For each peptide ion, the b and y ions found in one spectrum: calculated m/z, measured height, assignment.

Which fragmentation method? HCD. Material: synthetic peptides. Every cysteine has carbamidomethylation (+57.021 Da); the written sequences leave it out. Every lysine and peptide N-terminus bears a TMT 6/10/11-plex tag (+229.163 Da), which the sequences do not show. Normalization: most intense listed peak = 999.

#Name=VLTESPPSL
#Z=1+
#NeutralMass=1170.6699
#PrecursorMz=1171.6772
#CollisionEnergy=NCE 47
质荷比	相对强度	归属
132.102	20	y1
219.134	110	y2
316.187	200	y3
329.239	999	b1
413.239	70	y4
442.323	480	b2
543.370	200	b3
672.413	60	b4

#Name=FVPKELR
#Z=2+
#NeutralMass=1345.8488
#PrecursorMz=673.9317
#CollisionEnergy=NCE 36
质荷比	相对强度	归属
175.119	729	y1
288.203	999	y2
377.239	839	b1
417.246	40	y3
436.282	150	y5^2
465.812	40	b4^2
476.307	619	b2
485.816	100	y6^2
530.334	210	b5^2
586.876	180	b6^2
774.503	50	y4
871.556	899	y5
930.618	80	b4
970.625	470	y6
1059.660	599	b5

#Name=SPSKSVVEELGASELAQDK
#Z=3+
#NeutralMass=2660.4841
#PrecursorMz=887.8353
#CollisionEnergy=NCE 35
质荷比	相对强度	归属
317.202	360	b1
376.276	999	y1
429.776	80	b4^2
473.292	220	b5^2
491.303	300	y2
522.826	380	b6^2
572.361	300	b7^2
619.361	340	y3
636.882	599	b8^2
690.398	500	y4
701.403	939	b9^2
757.945	320	b10^2
786.456	539	b11^2
803.482	280	y5
821.974	240	b12^2
858.545	40	b4
865.490	180	b13^2
930.012	180	b14^2
932.525	80	y6
945.577	40	b5
986.554	100	b15^2
1019.557	260	y7
1044.645	120	b6
1090.594	140	y8
1143.714	100	b7
1147.616	360	y9
1173.152	80	y18^2
1260.700	140	y10
1272.756	100	b8
1389.742	60	y11
1401.799	100	b9
1518.785	60	y12
1617.853	200	y13

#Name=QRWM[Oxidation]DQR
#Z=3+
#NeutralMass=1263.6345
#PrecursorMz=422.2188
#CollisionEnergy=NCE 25
质荷比	相对强度	归属
175.119	67	y1
257.669	40	b2^2
303.178	932	y2
418.204	40	y3
424.226	13	b4^2
481.739	999	b5^2
545.769	40	b6^2
565.240	27	y4

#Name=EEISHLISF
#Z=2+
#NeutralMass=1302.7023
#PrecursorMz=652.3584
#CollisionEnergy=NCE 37
质荷比	相对强度	归属
166.086	20	y1
253.118	50	y2
359.213	20	b1
413.219	839	b5^2
469.761	140	b6^2
488.255	110	b2
526.303	20	b7^2
569.819	10	b8^2
601.339	190	b3
688.371	999	b4
825.430	300	b5
938.514	30	b6

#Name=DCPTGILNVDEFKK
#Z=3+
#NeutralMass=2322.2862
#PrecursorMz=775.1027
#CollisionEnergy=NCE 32
质荷比	相对强度	归属
345.197	300	b1
367.270	40	y2^2
376.276	210	y1
440.805	260	y3^2
505.228	280	b2
505.326	999	y4^2
562.839	130	y5^2
602.281	20	b3
612.374	100	y6^2
669.395	140	y7^2
703.328	70	b4
725.937	170	y8^2
733.534	80	y2
760.350	180	b5
782.479	30	y9^2
810.990	90	y10^2
861.514	40	y11^2
873.434	310	b6
880.602	60	y3
910.040	390	y12^2
974.516	140	b13^2
986.518	130	b7
990.055	240	y13^2
1009.645	90	y4
1100.561	110	b8
1124.672	190	y5
1199.629	40	b9
1223.740	50	y6
1314.656	290	b10
1337.783	90	y7
1443.699	50	b11
1450.867	60	y8

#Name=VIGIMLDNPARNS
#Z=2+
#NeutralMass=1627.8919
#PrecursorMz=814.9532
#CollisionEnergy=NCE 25
质荷比	相对强度	归属
329.239	400	b1
442.323	250	b2
499.344	60	b3
544.284	110	y5
612.428	150	b4
658.327	999	y6
705.410	260	b11^2
743.469	80	b5
762.432	290	b12^2
773.354	70	y7
856.553	70	b6
886.438	60	y8
971.580	659	b7
1017.478	100	y9
1085.623	110	b8
1130.562	20	y10
1187.584	150	y11
1300.668	180	y12

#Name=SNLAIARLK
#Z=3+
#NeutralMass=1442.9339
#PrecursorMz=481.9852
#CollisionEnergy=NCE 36
质荷比	相对强度	归属
245.184	10	y2^2
317.202	80	b1
323.234	30	y3^2
358.753	50	y4^2
376.276	529	y1
415.295	40	y5^2
431.245	350	b2
450.813	60	y6^2
478.298	390	b7^2
489.360	579	y2
507.355	80	y7^2
534.840	60	b8^2
544.329	709	b3
564.377	150	y8^2
615.366	999	b4
716.498	40	y4
728.450	260	b5
799.488	90	b6
829.582	40	y5
900.619	70	y6
1013.703	10	y7

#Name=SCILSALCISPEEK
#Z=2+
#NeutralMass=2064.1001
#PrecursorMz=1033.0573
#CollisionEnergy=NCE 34
质荷比	相对强度	归属
317.202	240	b1
376.276	679	y1
477.233	509	b2
505.318	410	y2
590.317	629	b3
634.361	30	y3
703.401	619	b4
731.414	999	y4
790.433	430	b5
818.446	729	y5
861.470	430	b6
931.530	180	y6
974.554	340	b7
1091.560	260	y7
1134.585	230	b8
1204.645	160	y8
1247.669	140	b9
1275.682	100	y9
1334.701	120	b10
1362.714	150	y10
1475.798	50	y11

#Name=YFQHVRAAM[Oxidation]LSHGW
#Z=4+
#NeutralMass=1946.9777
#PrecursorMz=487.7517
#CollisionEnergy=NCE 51
质荷比	相对强度	归属
205.097	230	y1
262.119	110	y2
354.201	90	b6^3
377.880	40	b7^3
393.234	999	b1
399.178	80	y3
401.559	40	b8^3
403.213	180	b4^2
452.748	40	b5^2
486.210	10	y4
530.798	150	b6^2
540.302	330	b2
601.835	140	b8^2
668.361	260	b3
675.353	20	b9^2
805.419	50	b4
904.488	30	b5

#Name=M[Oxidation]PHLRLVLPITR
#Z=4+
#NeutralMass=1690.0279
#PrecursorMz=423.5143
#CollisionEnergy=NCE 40
质荷比	相对强度	归属
175.119	490	y1
243.655	140	y4^2
276.167	480	y2
294.172	270	b5^3
306.162	60	b3^2
331.867	50	b6^3
362.704	10	b4^2
364.890	20	b7^3
377.206	90	b1
389.251	509	y3
440.755	450	b5^2
486.303	999	y4
497.297	160	b6^2
540.866	40	y9^2
546.831	130	b7^2
599.388	50	y5
603.373	30	b8^2
609.396	20	y10^2
611.317	30	b3
698.456	20	y6
724.401	10	b4
811.540	20	y7